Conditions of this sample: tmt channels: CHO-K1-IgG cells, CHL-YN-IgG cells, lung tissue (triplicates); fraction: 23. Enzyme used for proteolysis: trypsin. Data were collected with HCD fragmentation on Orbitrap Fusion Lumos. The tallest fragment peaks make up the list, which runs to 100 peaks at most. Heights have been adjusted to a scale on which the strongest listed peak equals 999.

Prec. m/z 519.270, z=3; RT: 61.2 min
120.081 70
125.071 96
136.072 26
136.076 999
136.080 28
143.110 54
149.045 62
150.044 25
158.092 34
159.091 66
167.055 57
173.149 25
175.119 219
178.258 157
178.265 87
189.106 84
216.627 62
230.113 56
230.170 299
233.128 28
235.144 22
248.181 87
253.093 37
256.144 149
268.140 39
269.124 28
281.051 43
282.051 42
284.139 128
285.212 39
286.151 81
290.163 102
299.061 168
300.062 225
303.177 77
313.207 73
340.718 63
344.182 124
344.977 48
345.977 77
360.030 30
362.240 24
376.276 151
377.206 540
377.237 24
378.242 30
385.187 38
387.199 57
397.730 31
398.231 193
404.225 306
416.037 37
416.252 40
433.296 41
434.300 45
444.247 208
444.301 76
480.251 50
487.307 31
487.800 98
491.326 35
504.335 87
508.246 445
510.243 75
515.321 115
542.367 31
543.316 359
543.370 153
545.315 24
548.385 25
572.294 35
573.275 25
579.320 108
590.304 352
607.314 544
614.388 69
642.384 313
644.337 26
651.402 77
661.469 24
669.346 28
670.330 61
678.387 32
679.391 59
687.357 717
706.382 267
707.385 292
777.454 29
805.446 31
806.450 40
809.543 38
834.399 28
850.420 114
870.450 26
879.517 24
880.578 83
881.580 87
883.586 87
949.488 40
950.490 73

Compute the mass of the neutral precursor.
1554.788 Da, from (m/z − 1.00728) × 3.

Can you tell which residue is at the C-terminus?
It is arginine (R).

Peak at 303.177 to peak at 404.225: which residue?
Gap of 101.048 observed, consistent with residue mass 101.048 for threonine (T).

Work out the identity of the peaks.
175.119,y1
303.177,y2
404.225,y3
590.304,y4
687.357,y5
344.182,y5^2+
850.420,y6
949.488,y7
377.206,b1
508.246,b2
607.314,b3
706.382,b4
158.092,y1-NH3
286.151,y2-NH3
387.199,y3-NH3
572.294,y4-H2O
573.275,y4-NH3
669.346,y5-H2O
670.330,y5-NH3
444.247,b2-CH4SO
543.316,b3-CH4SO
642.384,b4-CH4SO
805.446,b5-CH4SO
480.251,a2
579.320,a3
678.387,a4
230.113,int. TQ
256.144,int. PW-CO
284.139,int. PW
385.187,int. PWT
136.076,immonium Y
159.091,immonium W
230.170,tag ion

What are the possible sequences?
(+229.16)-M(+15.99)MVVYPWTQR 0.98